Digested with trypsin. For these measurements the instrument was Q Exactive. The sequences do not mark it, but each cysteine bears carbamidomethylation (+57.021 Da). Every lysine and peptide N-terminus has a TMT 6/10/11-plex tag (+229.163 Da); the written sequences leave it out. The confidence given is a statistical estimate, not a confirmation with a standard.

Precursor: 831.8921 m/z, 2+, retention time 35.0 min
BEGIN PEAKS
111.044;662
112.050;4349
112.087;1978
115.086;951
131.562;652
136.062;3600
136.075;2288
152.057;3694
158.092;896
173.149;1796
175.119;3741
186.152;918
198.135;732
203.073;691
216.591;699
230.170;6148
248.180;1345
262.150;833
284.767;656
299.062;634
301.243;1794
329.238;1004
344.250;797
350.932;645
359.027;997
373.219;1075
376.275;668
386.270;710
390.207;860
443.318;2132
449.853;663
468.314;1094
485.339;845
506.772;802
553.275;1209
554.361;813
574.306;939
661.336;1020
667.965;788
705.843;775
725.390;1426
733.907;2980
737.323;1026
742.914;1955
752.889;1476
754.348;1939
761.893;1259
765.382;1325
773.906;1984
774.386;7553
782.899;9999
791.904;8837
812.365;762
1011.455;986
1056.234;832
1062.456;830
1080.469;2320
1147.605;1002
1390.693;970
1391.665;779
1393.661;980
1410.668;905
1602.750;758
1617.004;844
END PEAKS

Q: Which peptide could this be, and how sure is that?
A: VRS(+79.97)QENSYQSR
Match confidence: 0.99

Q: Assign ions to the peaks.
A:
mz,ion
112.087,imm R-NH3
136.075,imm Y
158.092,y1-NH3
175.119,y1
230.170,cleaved tag
262.150,y2
301.243,a1
329.238,b1
390.207,y3
468.314,b2-NH3
485.339,b2
506.772,b7-H3PO4²⁺
553.275,y4
554.361,b3-H3PO4
737.323,y6-NH3
754.348,y6
782.899,parent-H3PO4²⁺
1011.455,y8
1080.469,y9-H3PO4
1390.693,b10-H3PO4

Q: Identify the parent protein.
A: Laminin subunit gamma-2 (LAMC2, Q13753), residues 684 to 694.